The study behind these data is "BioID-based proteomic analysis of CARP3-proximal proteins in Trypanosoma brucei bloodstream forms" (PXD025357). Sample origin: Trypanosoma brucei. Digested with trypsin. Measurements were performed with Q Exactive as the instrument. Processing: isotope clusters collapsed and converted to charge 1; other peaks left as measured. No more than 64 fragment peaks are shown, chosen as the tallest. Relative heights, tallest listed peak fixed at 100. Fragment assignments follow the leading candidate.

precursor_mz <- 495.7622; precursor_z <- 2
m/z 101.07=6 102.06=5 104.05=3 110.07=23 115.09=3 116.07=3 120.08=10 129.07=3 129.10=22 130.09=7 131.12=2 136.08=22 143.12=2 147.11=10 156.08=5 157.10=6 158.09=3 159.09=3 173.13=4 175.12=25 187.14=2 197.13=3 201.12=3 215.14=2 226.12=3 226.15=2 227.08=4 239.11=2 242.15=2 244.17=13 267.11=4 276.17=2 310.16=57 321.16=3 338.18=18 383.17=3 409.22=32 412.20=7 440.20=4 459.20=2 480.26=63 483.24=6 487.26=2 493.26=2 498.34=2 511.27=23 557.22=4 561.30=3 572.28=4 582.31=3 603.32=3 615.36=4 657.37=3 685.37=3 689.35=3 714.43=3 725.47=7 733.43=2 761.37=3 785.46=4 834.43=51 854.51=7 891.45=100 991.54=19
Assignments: {"y1 +R": 175.12, "y2 +Y": 338.18, "y3 +A": 409.22, "y4 +A": 480.26, "y5 +K[Biotin]": 834.43, "y6 +G": 891.45, "b2 +VG": 157.10, "b3 +K[Biotin]": 511.27, "b4 +A": 582.31, "y1-NH3": 158.09, "y2-NH3": 321.16, "b3-H2O": 493.26, "a2": 129.10, "int GK[Biotin]": 412.20, "int GK[Biotin]A": 483.24, "imm(Y)": 136.08}
Candidates:
1. VGK[Biotin]AAYR (90%)
Monoisotopic mass: 989.5117 Da
Precursor mass error: -1.8 ppm
Matched intensity: 58%
Bond coverage: 6 of 6
Neutral mass: 989.510 Da